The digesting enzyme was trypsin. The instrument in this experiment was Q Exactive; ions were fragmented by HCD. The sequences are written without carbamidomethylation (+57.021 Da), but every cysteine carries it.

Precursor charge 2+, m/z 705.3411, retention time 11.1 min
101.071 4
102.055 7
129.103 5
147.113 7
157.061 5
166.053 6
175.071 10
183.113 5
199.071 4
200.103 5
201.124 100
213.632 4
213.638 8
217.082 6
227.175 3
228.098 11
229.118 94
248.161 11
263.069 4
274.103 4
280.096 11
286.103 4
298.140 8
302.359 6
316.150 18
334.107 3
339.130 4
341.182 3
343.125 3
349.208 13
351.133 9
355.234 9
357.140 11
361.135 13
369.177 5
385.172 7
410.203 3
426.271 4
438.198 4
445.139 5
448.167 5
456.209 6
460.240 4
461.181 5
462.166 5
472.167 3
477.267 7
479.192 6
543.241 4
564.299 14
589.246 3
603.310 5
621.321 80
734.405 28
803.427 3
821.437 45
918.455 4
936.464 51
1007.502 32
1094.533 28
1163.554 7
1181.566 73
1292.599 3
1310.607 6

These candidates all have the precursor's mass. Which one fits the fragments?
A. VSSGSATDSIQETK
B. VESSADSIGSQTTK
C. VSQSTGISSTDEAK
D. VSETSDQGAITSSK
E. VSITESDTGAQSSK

The peptide is VESSADSIGSQTTK (B). Looking at matched b and y ions, we get 3 for A, 16 for B, 2 for C, 4 for D and 2 for E.

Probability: 99%
Peak identities:
a2 201.12
b2 229.12
y6 621.32
y12 1181.57
y9 936.46
y8 821.44
y10 1007.50
y11 1094.53
y7 734.41
b3 316.15
y5 564.30
int(SSAD) 361.14
y3 349.21
y2 248.16
int(SS) 175.07
b3-H2O 298.14
y1 147.11
y12-H2O 1163.55
Imm-E 102.06
b4-H2O 385.17
y4 477.27
b5-H2O 456.21
int(ES) 217.08
y13 1310.61
int(SS-H2O) 157.06
y6-H2O 603.31
y1-H2O 129.10
Imm-Q 101.07
int(SAD) 274.10
y9-H2O 918.46
y4-NH3 460.24
int(ES-H2O) 199.07
y8-H2O 803.43
b6 589.25
y13-H2O 1292.60